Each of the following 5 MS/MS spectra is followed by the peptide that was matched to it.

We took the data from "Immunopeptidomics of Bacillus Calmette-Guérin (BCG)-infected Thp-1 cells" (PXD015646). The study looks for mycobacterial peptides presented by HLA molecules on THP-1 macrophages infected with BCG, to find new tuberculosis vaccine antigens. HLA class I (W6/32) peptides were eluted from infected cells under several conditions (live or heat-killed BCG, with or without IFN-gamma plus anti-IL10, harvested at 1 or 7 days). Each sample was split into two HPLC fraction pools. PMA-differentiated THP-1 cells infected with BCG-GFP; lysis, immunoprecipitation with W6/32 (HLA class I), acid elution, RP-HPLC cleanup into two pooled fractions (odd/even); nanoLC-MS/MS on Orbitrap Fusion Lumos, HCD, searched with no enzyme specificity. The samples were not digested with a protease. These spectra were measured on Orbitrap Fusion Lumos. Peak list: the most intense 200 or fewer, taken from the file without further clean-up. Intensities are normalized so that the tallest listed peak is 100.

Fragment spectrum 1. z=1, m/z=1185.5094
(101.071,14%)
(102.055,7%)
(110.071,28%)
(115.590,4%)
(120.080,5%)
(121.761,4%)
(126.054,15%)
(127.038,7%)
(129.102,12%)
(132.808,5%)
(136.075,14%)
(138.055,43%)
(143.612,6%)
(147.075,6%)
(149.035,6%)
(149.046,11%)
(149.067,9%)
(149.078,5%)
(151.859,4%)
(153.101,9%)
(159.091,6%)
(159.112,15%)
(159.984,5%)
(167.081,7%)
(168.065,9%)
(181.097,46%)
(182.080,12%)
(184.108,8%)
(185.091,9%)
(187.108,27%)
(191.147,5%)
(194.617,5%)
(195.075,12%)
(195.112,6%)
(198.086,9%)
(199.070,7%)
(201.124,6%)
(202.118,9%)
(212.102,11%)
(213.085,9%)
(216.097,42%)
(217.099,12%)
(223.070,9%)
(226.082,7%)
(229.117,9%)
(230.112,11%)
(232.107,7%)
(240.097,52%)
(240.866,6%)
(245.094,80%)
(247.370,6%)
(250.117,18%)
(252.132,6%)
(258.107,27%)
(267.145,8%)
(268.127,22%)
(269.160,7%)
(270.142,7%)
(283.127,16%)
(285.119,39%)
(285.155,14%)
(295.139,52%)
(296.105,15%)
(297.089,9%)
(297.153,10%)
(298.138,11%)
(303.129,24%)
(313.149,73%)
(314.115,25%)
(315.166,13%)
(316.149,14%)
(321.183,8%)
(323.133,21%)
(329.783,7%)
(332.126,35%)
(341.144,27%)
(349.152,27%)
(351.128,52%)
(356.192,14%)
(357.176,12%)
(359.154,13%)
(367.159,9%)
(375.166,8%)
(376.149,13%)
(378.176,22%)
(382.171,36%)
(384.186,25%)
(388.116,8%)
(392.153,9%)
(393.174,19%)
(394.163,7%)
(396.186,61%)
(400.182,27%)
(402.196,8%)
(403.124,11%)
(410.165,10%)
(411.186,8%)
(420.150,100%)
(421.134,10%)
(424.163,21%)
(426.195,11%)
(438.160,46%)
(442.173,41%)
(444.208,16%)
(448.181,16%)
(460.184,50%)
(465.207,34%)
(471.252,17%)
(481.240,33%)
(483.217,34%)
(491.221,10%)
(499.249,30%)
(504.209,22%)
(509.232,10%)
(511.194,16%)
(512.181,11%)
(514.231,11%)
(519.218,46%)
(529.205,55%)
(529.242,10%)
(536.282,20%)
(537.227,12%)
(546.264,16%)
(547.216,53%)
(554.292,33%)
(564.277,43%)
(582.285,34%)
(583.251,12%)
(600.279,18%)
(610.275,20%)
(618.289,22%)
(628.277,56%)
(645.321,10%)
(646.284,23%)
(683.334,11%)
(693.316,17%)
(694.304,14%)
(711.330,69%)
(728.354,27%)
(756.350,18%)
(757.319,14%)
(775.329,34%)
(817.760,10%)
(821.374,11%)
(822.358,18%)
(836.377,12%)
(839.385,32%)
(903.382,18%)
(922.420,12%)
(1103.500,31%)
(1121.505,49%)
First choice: M[Oxidation]PSQSVEQTY
How sure: almost certain, 99%
Also possible: none
Formula: C49H76N12O20S
Share of listed intensity explained: 31%
Bond coverage: 8 of 9
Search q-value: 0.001
Fragment matches: 182.080 -> y1, 283.127 -> y2, 411.186 -> y3, 245.094 -> b2, 332.126 -> b3, 460.184 -> b4, 547.216 -> b5, 646.284 -> b6, 775.329 -> b7, 903.382 -> b8, 393.174 -> y3-H2O, 836.377 -> y7-H2O, 181.097 -> b2-CH4SO, 268.127 -> b3-CH4SO, 396.186 -> b4-CH4SO, 483.217 -> b5-CH4SO, 529.205 -> b5-H2O, 582.285 -> b6-CH4SO, 628.277 -> b6-H2O, 711.330 -> b7-CH4SO, 757.319 -> b7-H2O, 839.385 -> b8-CH4SO, 519.218 -> a5, 618.289 -> a6, 1121.505 -> precursor-CH4SO, 101.071 -> Imm-Q, 102.055 -> Imm-E, 136.075 -> Imm-Y

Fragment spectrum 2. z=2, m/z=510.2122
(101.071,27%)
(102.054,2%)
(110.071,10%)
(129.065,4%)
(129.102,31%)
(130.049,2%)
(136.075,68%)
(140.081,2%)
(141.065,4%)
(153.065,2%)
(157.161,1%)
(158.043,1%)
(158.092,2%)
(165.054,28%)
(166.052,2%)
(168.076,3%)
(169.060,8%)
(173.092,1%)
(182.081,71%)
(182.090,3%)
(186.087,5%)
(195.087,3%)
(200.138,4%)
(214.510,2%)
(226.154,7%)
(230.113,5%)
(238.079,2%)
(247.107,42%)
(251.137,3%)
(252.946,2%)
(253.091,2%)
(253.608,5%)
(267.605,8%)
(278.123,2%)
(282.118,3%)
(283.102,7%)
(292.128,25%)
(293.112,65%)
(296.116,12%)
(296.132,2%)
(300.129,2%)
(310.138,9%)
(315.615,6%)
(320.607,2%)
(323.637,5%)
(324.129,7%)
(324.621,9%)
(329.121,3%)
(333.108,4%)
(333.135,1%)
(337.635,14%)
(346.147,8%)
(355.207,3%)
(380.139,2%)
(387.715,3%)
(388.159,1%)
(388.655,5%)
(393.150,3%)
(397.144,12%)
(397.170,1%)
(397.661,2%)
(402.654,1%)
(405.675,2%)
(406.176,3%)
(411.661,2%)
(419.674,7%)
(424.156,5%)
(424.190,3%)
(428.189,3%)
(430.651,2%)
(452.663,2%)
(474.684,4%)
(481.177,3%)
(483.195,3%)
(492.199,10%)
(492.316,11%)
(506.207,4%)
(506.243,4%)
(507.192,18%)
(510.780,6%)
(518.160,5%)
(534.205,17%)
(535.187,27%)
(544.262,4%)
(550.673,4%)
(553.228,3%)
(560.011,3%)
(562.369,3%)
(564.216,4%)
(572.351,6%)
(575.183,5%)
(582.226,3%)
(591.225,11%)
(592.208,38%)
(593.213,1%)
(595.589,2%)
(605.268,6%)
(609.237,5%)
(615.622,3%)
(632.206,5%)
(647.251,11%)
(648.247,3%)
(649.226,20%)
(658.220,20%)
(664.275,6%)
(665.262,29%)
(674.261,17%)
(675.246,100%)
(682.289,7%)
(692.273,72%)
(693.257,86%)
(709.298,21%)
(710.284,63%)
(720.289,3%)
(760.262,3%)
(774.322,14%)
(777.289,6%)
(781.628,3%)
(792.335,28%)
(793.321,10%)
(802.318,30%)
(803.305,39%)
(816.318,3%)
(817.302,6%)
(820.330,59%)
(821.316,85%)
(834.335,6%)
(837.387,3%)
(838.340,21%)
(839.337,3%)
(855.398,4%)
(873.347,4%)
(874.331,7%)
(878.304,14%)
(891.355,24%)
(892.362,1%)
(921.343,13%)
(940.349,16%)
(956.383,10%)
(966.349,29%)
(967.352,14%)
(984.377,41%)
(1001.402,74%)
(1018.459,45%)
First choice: QGNDHGTQY
How sure: almost certain, 99%
Also possible: none
Formula: C41H58N14O17
Share of listed intensity explained: 49%
Bond coverage: 7 of 8
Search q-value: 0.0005
Fragment matches: 182.081 -> y1, 310.138 -> y2, 605.268 -> y5, 720.289 -> y6, 834.335 -> y7, 891.355 -> y8, 186.087 -> b2, 300.129 -> b3, 609.237 -> b6, 710.284 -> b7, 838.340 -> b8, 419.674 -> b8 2+, 292.128 -> y2-H2O, 293.112 -> y2-NH3, 816.318 -> y7-H2O, 817.302 -> y7-NH3, 873.347 -> y8-H2O, 874.331 -> y8-NH3, 168.076 -> b2-H2O, 169.060 -> b2-NH3, 282.118 -> b3-H2O, 283.102 -> b3-NH3, 397.144 -> b4-H2O, 534.205 -> b5-H2O, 535.187 -> b5-NH3, 267.605 -> b5-H2O 2+, 591.225 -> b6-H2O, 592.208 -> b6-NH3, 296.116 -> b6-H2O 2+, 692.273 -> b7-H2O, 693.257 -> b7-NH3, 820.330 -> b8-H2O, 821.316 -> b8-NH3, 101.071 -> a1, 158.092 -> a2, 682.289 -> a7, 195.087 -> int HG, 230.113 -> int TQ, 253.091 -> int DH, 278.123 -> int HGT-H2O, 296.132 -> int HGT, 424.156 -> int GNDH, 424.190 -> int HGTQ, 110.071 -> Imm-H, 136.075 -> Imm-Y, 593.213 -> b6-NH3 iso1, 839.337 -> b8 iso1, 892.362 -> y8 iso1

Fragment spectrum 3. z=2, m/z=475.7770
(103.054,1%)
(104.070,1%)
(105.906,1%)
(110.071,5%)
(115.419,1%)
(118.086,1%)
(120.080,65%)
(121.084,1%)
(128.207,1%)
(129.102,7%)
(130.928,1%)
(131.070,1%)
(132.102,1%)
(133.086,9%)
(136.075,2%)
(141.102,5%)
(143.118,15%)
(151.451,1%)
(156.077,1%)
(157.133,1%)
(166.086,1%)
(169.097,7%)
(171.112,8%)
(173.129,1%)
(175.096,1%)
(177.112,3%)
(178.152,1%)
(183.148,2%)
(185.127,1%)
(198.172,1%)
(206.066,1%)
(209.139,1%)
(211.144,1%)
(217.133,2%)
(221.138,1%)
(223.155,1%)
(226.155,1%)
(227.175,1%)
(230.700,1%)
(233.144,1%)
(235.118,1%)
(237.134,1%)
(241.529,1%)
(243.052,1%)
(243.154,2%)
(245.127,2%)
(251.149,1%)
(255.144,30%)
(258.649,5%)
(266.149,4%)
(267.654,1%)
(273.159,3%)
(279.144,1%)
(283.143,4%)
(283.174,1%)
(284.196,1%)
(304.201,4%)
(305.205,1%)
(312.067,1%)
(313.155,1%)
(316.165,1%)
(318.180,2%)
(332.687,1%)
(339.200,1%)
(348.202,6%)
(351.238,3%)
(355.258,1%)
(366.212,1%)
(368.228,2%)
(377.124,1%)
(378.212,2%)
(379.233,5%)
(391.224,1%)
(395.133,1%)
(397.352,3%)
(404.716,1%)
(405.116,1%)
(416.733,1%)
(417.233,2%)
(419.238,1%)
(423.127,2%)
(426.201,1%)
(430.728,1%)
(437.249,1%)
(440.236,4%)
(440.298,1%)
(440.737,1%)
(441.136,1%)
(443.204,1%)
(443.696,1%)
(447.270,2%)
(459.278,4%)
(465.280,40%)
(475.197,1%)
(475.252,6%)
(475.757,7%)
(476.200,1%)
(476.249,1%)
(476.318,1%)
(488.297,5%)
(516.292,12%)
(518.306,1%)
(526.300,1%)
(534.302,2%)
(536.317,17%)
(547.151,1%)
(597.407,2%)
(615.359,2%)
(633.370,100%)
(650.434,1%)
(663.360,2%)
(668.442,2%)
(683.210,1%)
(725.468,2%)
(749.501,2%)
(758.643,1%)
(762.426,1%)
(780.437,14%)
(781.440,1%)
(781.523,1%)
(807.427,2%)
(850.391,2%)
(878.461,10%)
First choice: GLFPAPIHV
How sure: almost certain, 99%
Also possible: none
Formula: C47H71N11O10
Share of listed intensity explained: 71%
Bond coverage: 7 of 8
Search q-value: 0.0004
Fragment matches: 118.086 -> y1, 255.144 -> y2, 368.228 -> y3, 465.280 -> y4, 233.144 -> y4 2+, 536.317 -> y5, 633.370 -> y6, 780.437 -> y7, 171.112 -> b2, 318.180 -> b3, 417.233 -> b8 2+, 237.134 -> y2-H2O, 447.270 -> y4-H2O, 143.118 -> a2, 141.102 -> int PA-CO, 169.097 -> int PA, 183.148 -> int PI-CO, 211.144 -> int PI, 217.133 -> int FP-CO, 223.155 -> int IH-CO, 245.127 -> int FP, 251.149 -> int IH, 266.149 -> int PAP, 316.165 -> int FPA, 348.202 -> int PIH, 379.233 -> int PAPI, 419.238 -> int APIH, 516.292 -> int PAPIH, 110.071 -> Imm-H, 120.080 -> Imm-F, 121.084 -> Imm-F iso1, 781.440 -> y7 iso1

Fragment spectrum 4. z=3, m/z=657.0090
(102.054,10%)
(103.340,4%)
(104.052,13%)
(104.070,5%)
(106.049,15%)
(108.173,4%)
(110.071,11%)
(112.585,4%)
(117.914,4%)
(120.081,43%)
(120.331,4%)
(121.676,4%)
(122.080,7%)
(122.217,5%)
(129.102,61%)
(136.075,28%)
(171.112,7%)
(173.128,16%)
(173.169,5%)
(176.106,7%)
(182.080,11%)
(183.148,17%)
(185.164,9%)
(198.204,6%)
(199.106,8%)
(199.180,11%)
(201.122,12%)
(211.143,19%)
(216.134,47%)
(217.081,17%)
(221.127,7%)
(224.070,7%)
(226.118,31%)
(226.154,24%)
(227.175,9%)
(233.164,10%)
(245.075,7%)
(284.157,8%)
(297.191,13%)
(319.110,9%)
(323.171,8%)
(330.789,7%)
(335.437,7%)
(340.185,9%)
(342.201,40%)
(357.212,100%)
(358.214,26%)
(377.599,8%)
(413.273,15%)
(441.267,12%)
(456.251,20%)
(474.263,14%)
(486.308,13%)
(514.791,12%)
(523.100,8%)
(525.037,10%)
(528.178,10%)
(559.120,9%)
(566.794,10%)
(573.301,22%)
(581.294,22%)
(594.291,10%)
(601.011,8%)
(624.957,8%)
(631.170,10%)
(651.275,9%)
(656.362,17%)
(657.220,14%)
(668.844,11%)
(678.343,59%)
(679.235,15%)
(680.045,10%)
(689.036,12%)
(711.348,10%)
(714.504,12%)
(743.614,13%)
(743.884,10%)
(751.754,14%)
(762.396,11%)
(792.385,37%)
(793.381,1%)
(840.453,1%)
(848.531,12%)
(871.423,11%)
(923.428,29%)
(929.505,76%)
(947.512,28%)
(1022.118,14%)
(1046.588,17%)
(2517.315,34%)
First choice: PLFKSATTTVMNPKFAES
How sure: highly likely, 90%
Also possible: none
Formula: C89H141N21O27S
Share of listed intensity explained: 33%
Bond coverage: 8 of 17
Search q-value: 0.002
Fragment matches: 106.049 -> y1, 581.294 -> y5, 678.343 -> y6, 792.385 -> y7, 923.428 -> y8, 211.143 -> b2, 486.308 -> b4, 947.512 -> b9, 474.263 -> b9 2+, 1046.588 -> b10, 217.081 -> y2-H2O, 871.423 -> y16-NH3 2+, 929.505 -> b9-H2O, 514.791 -> b10-H2O 2+, 183.148 -> a2, 573.301 -> int PKFAE, 102.054 -> Imm-E, 104.052 -> Imm-M, 120.081 -> Imm-F

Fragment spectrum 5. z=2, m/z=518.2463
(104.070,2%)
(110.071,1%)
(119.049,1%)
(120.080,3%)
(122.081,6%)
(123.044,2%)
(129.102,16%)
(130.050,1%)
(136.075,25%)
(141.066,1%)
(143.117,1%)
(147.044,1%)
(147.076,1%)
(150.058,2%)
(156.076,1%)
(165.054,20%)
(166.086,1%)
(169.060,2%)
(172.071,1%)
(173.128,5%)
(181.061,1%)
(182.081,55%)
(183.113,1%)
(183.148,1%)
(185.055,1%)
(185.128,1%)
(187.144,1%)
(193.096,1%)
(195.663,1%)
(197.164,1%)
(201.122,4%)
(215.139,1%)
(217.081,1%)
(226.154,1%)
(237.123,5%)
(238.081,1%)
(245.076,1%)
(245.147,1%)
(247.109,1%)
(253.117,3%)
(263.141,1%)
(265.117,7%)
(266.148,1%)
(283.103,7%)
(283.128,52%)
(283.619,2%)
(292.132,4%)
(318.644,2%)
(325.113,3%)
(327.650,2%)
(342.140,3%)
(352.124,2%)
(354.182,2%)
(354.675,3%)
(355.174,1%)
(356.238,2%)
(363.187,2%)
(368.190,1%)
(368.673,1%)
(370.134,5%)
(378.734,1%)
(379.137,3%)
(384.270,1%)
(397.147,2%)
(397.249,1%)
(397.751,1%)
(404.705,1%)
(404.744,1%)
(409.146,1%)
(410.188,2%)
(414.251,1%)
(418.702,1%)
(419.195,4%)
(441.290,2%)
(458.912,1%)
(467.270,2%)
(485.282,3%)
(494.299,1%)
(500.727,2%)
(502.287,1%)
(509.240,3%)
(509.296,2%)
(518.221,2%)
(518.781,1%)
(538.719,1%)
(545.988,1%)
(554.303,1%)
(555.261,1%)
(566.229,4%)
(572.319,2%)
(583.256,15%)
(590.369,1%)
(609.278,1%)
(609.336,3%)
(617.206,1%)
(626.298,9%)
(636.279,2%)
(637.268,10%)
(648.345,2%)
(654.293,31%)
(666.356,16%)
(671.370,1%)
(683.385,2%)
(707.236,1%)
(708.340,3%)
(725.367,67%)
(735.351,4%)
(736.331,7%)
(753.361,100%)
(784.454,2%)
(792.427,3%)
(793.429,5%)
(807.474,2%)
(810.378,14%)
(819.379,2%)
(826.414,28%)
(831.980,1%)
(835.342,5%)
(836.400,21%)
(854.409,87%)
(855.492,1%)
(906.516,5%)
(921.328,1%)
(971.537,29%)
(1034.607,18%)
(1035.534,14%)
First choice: [Gln->pyro-Glu]-QGNSGRAVTY
How sure: almost certain, 99%
Also possible: none
Formula: C43H66N14O16
Share of listed intensity explained: 71%
Bond coverage: 8 of 9
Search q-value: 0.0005
Fragment matches: 182.081 -> y1, 283.128 -> y2, 609.336 -> y5, 666.356 -> y6, 169.060 -> b2, 283.103 -> b3, 370.134 -> b4, 583.256 -> b6, 292.132 -> b6 2+, 654.293 -> b7, 327.650 -> b7 2+, 753.361 -> b8, 854.409 -> b9, 265.117 -> y2-H2O, 648.345 -> y6-H2O, 368.190 -> y7-H2O 2+, 352.124 -> b4-H2O, 409.146 -> b5-H2O, 566.229 -> b6-NH3, 283.619 -> b6-NH3 2+, 636.279 -> b7-H2O, 637.268 -> b7-NH3, 318.644 -> b7-H2O 2+, 735.351 -> b8-H2O, 736.331 -> b8-NH3, 368.673 -> b8-NH3 2+, 836.400 -> b9-H2O, 418.702 -> b9-H2O 2+, 419.195 -> b9-NH3 2+, 141.066 -> a2, 342.140 -> a4, 555.261 -> a6, 626.298 -> a7, 725.367 -> a8, 826.414 -> a9, 509.240 -> precursor-H2O 2+, 172.071 -> int GN, 173.128 -> int VT-CO, 183.113 -> int VT-H2O, 201.122 -> int VT, 136.075 -> Imm-Y